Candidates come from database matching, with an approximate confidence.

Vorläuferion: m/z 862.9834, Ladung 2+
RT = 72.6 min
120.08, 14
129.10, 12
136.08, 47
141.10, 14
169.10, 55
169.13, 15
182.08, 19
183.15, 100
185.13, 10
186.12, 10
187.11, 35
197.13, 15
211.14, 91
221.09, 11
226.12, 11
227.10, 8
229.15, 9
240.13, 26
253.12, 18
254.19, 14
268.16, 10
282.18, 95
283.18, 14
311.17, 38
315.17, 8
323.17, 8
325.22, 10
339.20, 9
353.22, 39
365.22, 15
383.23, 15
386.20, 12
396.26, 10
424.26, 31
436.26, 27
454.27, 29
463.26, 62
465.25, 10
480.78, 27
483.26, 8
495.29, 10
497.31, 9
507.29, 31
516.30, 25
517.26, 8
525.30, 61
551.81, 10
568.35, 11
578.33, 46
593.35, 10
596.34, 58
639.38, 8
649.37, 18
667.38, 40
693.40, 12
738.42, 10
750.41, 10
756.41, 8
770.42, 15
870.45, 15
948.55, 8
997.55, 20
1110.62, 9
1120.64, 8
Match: AAPAITAAPALATAAPIAY
Match confidence: 0.50
Lower-ranked matches: AAPAITAAPAIATAAPLAY 0.50
Interpreted peaks, assuming the first:
136.08 → Y immonium
182.08 → y1
240.13 → b3
253.12 → y2
282.18 → internal PAI
311.17 → b4
315.17 → internal ATAA
353.22 → internal APAI
383.23 → internal PAIT
424.26 → b5
454.27 → internal PAITA
463.26 → y4
497.31 → a6
507.29 → b6-H2O
525.30 → b6
568.35 → a7
578.33 → b7-H2O
596.34 → b7
639.38 → a8
649.37 → b8-H2O
667.38 → b8
948.55 → b11
1120.64 → b13

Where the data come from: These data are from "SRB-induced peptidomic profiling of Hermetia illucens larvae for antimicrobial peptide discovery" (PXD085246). The specimen is from Hermetia illucens. Experimental condition: material: whole larvae; time: fifth-instar larvae, 24 h after challenge; treatment: untreated control; extract: 8 M urea lysate, ultrafiltration filtrate (peptides). Measurement was carried out with no protease digestion. MS2 spectra: HCD, acquired on Q Exactive HF-X.